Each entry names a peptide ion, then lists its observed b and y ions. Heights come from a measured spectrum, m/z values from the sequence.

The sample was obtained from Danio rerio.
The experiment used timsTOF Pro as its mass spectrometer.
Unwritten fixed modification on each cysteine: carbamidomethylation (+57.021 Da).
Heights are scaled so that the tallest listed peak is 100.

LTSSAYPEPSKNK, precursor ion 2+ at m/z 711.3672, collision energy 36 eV
389.203 44 b4
389.251 29 y3
460.240 90 b5
573.336 100 y5
623.304 16 b6
702.378 62 y6
799.431 92 y7
962.494 14 y8
1033.531 35 y9
1207.595 62 y11

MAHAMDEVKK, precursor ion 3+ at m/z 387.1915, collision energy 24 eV
187.642 52 y3++
252.163 55 y4++
275.208 36 y2
329.128 41 b6++
340.144 64 b3
374.276 35 y3
393.649 39 b7++
410.715 42 y7++
411.181 83 b4
479.245 100 y8++
503.319 51 y4
514.763 61 y9++
542.221 48 b5
618.346 38 y5
657.248 22 b6
749.386 29 y6
786.291 8 b7
820.423 62 y7

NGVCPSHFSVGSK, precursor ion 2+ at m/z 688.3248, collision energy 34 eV
234.145 6 y2
271.140 100 b3
291.166 21 y3
390.235 35 y4
431.171 45 b4
477.267 48 y5
528.224 10 b5
615.255 14 b6
624.335 31 y6
752.314 15 b7
761.394 22 y7
848.426 25 y8
899.383 12 b8
945.479 13 y9
986.415 18 b9
1085.483 11 b10
1105.510 27 y10
1142.505 2 b11
1204.578 5 y11
1229.537 2 b12

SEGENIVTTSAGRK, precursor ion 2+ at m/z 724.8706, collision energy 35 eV
217.082 5 b2
274.103 25 b3
360.235 23 y3
403.146 15 b4
431.272 20 y4
517.189 21 b5
518.305 18 y5
619.352 31 y6
630.273 46 b6
720.400 100 y7
729.341 20 b7
819.468 48 y8
830.389 20 b8
931.437 11 b9
932.552 38 y9
1046.595 25 y10
1232.659 16 y12